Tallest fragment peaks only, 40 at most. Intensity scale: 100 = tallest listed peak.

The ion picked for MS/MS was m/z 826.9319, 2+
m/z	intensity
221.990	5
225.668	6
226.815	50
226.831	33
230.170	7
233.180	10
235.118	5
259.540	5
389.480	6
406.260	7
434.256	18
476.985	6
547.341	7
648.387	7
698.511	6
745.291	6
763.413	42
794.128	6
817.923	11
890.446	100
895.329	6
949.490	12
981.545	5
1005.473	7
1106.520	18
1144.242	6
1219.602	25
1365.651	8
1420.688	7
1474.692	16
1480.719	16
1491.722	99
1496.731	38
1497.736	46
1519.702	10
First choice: (+304.21)-ELTDWSNTNLR (confident)
Mods: a TMTpro tag on the N-terminus | Chemical formula: C65[13C]7H114N18[15N]2O24 | Calculated mass: 1651.8490 Da | Explained intensity: 40% | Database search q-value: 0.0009 | Taxon: Bdellovibrio bacteriovorus
Fragment ions: y7+ 890.446, b4+ 763.413, y10+ 1219.602, b1+ 434.256, y9+ 1106.520, b5+ 949.490, prec-H2O++ 817.923, b9+ 1365.651, b3+ 648.387, y8+ 1005.473, b2+ 547.341, a1+ 406.260

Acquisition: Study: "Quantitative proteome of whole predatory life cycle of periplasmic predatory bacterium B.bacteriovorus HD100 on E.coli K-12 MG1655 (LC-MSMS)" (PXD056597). Organism(s): Bdellovibrio bacteriovorus HD100. Sample details: strain: HD100 and K-12 MG1655; material: cell pellet; genotype: wild type; medium: Ca/HEPES buffer. The digestion used trypsin. Spectrometer: Orbitrap Fusion Lumos.